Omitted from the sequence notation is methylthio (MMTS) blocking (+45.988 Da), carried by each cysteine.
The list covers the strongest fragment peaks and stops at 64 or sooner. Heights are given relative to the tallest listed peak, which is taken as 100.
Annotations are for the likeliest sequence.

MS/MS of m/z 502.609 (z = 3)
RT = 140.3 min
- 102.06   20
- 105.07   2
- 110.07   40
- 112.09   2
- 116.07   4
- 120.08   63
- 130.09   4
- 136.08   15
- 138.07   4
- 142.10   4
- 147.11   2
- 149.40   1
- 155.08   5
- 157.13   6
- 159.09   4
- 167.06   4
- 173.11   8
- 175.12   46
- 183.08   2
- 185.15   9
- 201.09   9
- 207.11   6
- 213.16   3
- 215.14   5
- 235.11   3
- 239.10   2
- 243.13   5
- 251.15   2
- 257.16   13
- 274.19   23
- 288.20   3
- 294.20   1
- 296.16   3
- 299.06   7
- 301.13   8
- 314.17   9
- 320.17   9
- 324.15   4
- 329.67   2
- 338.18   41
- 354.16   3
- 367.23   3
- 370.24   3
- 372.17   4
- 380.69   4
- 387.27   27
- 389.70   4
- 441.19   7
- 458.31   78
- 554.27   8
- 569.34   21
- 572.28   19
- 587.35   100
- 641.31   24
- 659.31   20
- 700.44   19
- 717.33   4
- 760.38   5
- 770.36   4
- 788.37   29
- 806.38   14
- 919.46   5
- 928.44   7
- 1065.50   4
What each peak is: 102.06 [E immonium]; 110.07 [H immonium]; 112.09 [R-NH3 immonium]; 120.08 [F immonium]; 136.08 [Y immonium]; 175.12 [y1]; 183.08 [EA-H2O internal]; 201.09 [EA internal]; 207.11 [YA-CO internal]; 213.16 [LV internal]; 215.14 [LE-CO internal]; 235.11 [YA internal]; 243.13 [LE internal]; 251.15 [LH internal]; 257.16 [y2-NH3]; 274.19 [y2]; 296.16 [LEA-H2O internal]; 301.13 [HY internal]; 314.17 [LEA internal]; 320.17 [b3-H2O]; 338.18 [b3]; 370.24 [y3-NH3]; 387.27 [y3]; 458.31 [y4]; 554.27 [b5-H2O]; 569.34 [y5-H2O]; 572.28 [b5]; 587.35 [y5]; 641.31 [b6-H2O]; 659.31 [b6]; 700.44 [y6]; 788.37 [b7-H2O]; 806.38 [b7]; 919.46 [b8]
Best candidate: SLHYASFLEALVR (99%)
Calculated mass: 1504.8038 Da
Bonds covered: 9 of 12
Source protein: Eukaryotic translation initiation factor 3 subunit J (EIF3J, Q5ZKA4)
Position in protein: 167-179
Taxon: Gallus gallus
Neutral mass: 1504.805 Da
Stretches of unproven order: S1-H3, Y4-A5

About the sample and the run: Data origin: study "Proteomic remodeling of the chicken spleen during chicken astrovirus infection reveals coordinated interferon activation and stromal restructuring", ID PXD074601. Source species: Gallus gallus. The sample: strain: specific-pathogen-free White Leghorn; material: spleen; time: 4 days post-infection. Cleaved with trypsin. Note that the instrument was Q Exactive.